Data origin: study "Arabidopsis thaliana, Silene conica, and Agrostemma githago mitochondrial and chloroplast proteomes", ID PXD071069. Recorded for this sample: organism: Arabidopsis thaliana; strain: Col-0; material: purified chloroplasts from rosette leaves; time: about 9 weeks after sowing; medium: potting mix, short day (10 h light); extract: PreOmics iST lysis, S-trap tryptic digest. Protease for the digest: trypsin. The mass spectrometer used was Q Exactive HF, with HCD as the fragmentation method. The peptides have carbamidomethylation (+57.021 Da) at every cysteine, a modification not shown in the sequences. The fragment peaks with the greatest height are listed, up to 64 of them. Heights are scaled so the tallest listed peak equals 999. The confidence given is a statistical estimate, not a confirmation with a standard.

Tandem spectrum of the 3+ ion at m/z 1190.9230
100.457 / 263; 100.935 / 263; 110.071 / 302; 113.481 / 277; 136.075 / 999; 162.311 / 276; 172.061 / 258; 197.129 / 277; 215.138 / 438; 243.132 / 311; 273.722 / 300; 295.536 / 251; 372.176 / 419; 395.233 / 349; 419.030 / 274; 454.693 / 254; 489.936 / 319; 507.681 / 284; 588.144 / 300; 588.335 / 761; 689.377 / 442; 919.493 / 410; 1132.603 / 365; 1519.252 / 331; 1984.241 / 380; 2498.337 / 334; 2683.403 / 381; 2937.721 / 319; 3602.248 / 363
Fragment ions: 588.335: y5, 689.377: y6 +T, 919.493: y8 +MV, 1132.603: y10 +NV, 243.132: b2 +EI, 372.176: b3 +E, 215.138: a2, 136.075: imm Y
Potential peptides:
1. EIEYPGQVLRFEDNFDATSNLNVMVTPTDKK [0.60]